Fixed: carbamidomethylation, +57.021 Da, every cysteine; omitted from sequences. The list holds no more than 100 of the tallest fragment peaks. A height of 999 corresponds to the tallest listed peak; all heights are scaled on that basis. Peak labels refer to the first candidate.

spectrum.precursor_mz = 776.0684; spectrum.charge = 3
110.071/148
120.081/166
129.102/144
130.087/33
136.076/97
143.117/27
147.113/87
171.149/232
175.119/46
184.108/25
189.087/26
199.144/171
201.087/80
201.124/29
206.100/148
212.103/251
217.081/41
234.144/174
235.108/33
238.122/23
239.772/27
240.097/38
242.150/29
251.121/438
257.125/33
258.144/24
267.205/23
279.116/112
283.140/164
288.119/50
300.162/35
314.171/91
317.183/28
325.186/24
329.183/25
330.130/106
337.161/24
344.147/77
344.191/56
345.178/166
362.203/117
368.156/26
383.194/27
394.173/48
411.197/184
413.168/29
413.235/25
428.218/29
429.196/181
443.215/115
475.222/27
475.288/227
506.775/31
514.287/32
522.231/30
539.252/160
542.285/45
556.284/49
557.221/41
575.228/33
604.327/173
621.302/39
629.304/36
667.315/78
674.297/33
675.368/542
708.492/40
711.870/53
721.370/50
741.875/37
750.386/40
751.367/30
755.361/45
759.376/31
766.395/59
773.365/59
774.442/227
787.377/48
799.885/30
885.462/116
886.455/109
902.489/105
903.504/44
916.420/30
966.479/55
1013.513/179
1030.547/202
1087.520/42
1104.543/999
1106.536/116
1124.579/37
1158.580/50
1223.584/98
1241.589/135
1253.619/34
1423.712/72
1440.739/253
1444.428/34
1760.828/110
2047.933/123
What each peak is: y1 (147.113); y2 (234.144); y3 (362.203); y4 (475.288); y5 (604.327); y6 (675.368); y7 (774.442); y8 (902.489); y9 (1030.547); y13 (1440.739); b2 (199.144); b3 (314.171); b4 (429.196); b5 (542.285); b6 (629.304); b8 (773.365); b9 (886.455); y1-H2O (129.102); y1-NH3 (130.087); y3-H2O (344.191); y3-NH3 (345.178); y6-H2O(2+) (329.183); y8-NH3 (885.462); y9-NH3 (1013.513); y9-H2O(2+) (506.775); y13-NH3 (1423.712); y13-H2O(2+) (711.870); b8-H2O (755.361); a2 (171.149); a5 (514.287); int(SGI) (258.144); int(PNA) (283.140); int(IPN) (325.186); int(VDD) (330.130); int(DDI) (344.147); int(PNAQ) (411.197); int(VAEL) (413.235); int(VDDI) (443.215); int(PNAQQ) (539.252); int(PNAQQQ) (667.315)
Leading candidate: VVDDISSGIPNAQQQVAELQSK
Match probability: 99%
Alternative assignments: none
Modifications: none; Calculated monoisotopic mass: 2325.1812 Da; Mass error: +0.9 ppm; Explained intensity: 51%; Protein: Apolipophorin-III-like protein (A4, A0A8U1C068); Protein positions: 112-133

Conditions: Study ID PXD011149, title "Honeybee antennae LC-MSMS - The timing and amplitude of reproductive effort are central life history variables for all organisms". The sample analysed here came from Apis mellifera. Proteins were subjected to digestion with trypsin. The instrument used was Q Exactive.